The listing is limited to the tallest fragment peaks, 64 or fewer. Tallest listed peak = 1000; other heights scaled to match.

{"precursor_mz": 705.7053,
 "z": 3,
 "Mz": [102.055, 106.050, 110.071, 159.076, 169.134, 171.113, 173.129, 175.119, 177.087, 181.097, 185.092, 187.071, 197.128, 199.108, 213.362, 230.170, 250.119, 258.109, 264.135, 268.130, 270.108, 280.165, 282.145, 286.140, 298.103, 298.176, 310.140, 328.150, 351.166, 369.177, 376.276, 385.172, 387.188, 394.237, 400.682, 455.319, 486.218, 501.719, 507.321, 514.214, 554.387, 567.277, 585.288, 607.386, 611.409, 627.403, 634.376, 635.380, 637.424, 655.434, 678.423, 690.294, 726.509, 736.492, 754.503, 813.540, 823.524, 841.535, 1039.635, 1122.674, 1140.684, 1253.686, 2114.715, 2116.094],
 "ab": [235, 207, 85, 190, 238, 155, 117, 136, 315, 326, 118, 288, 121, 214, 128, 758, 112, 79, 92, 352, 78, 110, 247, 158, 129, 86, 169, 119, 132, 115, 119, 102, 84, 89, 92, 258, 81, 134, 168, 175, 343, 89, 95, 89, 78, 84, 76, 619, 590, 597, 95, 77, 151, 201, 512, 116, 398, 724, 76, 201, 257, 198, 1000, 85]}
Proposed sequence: K[TMT6plex]PVTVSPTTPTSPTEGEAS
Chance of being right: 99%
PTMs: a TMT 6/10/11-plex tag on K1
Formula: C88[13C]4H152N21[15N]O34
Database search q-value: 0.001
Protein: Cytoplasmic dynein 1 light intermediate chain 1 (DYNC1LI1, Q9Y6G9)
Protein's organism: Homo sapiens
Precursor neutral mass: 2114.094 Da
Peak assignments:
102.055 → Imm-E
106.050 → y1
159.076 → y2-H2O
177.087 → y2
230.170 → intact tag
258.109 → internal GEA
268.130 → internal SPT-H2O
280.165 → internal PVT-H2O
286.140 → internal SPT
298.176 → internal PVT
310.140 → internal PTE-H2O
328.150 → internal PTE
385.172 → internal PTEG
387.188 → internal SPTT
455.319 → b2
514.214 → internal PTEGE
554.387 → b3
585.288 → internal PTTPTS
637.424 → b4-H2O
655.434 → b4
690.294 → y7
726.509 → a5
736.492 → b5-H2O
754.503 → b5
813.540 → a6
823.524 → b6-H2O
841.535 → b6
1039.635 → b8
1122.674 → b9-H2O
1140.684 → b9

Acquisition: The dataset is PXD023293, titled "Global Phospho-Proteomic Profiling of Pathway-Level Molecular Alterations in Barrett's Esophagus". Taxon: Homo sapiens. Recorded for this sample: material: esophageal biopsy; multiplexed: Barrett's esophagus, paired adjacent normal and non-Barrett's control biopsies. Digested with trypsin. Instrument for these spectra: Q Exactive HF-X. Fragment m/z values are singly charged equivalents where a charge could be assigned, and as recorded otherwise.